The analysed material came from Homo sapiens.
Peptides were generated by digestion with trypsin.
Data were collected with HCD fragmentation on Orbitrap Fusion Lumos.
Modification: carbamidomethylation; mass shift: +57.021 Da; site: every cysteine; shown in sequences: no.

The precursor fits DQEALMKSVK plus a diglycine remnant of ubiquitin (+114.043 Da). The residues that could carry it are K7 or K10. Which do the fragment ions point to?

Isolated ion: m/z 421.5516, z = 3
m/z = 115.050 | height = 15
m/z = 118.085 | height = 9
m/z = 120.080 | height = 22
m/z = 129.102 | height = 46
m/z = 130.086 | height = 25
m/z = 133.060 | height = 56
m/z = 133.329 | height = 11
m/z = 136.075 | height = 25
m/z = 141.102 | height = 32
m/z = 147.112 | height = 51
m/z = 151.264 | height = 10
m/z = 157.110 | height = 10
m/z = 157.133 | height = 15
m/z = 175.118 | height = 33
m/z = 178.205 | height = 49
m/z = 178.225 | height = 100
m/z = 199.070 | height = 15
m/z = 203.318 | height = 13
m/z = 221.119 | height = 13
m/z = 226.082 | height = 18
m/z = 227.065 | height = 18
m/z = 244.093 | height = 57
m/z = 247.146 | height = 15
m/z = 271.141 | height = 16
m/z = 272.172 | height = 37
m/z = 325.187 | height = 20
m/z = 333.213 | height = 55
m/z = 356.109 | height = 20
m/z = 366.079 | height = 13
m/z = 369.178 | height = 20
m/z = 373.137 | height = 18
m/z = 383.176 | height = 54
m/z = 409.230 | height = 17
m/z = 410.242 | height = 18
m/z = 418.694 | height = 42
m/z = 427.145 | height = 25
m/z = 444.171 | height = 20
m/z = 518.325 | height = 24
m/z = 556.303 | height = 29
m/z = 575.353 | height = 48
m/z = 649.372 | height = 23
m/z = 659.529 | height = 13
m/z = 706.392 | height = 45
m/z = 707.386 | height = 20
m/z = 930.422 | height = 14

It is on K7, making the peptide DQEALMK[GG]SVK. K7 fits y1 at 147.112, y3 at 333.213 and b7 at 930.422; the alternative, K10, fails to.

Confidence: very strong, 99%
Annotation: y1-H2O 129.102, y1-NH3 130.086, y1 147.112, b2-H2O 226.082, b2-NH3 227.065, b2 244.093, y3 333.213, b3-NH3 356.109, b3 373.137, y6++ 410.242, b4-NH3 427.145, b4 444.171, y4 575.353, y5 706.392, b7 930.422